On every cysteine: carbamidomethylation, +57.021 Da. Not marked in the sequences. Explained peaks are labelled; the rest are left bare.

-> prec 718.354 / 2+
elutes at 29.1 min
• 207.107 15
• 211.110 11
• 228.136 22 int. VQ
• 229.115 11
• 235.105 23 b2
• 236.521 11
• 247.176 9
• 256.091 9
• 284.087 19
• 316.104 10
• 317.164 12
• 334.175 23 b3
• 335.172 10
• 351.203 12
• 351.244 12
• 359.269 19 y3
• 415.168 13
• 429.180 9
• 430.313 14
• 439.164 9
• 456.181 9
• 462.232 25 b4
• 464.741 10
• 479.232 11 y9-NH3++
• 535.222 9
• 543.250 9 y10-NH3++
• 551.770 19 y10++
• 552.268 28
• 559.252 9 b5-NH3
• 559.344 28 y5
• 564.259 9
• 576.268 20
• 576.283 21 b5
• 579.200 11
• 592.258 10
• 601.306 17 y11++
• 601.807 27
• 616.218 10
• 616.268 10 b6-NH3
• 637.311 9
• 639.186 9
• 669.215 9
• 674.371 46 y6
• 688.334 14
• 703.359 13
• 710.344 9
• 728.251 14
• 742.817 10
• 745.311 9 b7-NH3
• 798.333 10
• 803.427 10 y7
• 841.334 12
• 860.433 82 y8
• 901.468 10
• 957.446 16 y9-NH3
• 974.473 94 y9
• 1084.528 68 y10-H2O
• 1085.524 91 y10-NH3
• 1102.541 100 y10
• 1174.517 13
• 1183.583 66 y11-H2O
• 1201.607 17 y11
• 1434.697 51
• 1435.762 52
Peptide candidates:
- SFVQNGEDEAIVK	almost certain
PTMs: none; Backbone bonds with an ion: 8 of 12; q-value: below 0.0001; Neutral mass: 1434.693 Da

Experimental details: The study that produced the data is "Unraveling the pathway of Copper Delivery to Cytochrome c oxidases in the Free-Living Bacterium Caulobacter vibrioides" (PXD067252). Sample species: Caulobacter vibrioides NA1000. Sample conditions: strain: NA1000; material: whole cells. For digestion, trypsin was used. Recorded on timsTOF Pro.